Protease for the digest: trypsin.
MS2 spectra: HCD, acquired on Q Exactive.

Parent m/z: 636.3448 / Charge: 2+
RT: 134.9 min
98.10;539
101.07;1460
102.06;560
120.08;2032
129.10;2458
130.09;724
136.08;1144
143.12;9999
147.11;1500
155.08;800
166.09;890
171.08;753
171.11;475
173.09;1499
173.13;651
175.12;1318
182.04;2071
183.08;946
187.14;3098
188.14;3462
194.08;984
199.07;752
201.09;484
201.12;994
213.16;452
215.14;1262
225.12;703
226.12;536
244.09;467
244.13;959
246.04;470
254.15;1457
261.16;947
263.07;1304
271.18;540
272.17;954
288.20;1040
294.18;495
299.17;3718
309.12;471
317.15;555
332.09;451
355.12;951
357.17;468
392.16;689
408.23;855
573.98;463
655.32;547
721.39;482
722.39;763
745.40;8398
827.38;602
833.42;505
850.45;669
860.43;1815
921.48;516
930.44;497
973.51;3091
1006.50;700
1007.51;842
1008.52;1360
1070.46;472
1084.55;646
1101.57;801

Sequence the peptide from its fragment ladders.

The precursor ion (m/z 636.3448, charge 2+) has a neutral mass of 1270.675 Da.

y-ion series, C-terminus onward, starting at 19.018 (water plus a proton):
y1 175.12: +156.10 = R
y2 272.17: +97.05 = P
y 745.40: +473.23 = an unassigned stretch
y 860.43: +115.03 = D
y 973.51: +113.08 = L/I
y 1101.57: +128.06 = Q
What remains between the final y ion and the whole peptide (MH+)? 170.11 = L/I with the terminal +57.02

The b-ion series, read from the N-terminus, with a start of 1.007 (one proton):
b1 171.11: +170.10 = L/I with the terminal +57.02
b2 299.17: +128.06 = Q

These singly charged ions give only part of the sequence: (cam)-LQLD[gap 473.23]PR. Any L could be I.

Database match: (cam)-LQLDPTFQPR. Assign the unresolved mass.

473.23: PTFQ, 473.227 by calculation
The whole peptide comes to 1270.667 Da, against 1270.675 measured.

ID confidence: 0.85
Annotation:
143.12: a(1)
745.40: y(6)
299.17: b(2)
973.51: y(8)
120.08: Imm-F
860.43: y(7)
101.07: Imm-Q
175.12: y(1)
272.17: y(2)
1101.57: y(9)
1084.55: y(9)-17
271.18: a(2)
226.12: int QP
171.11: b(1)
357.17: int QLD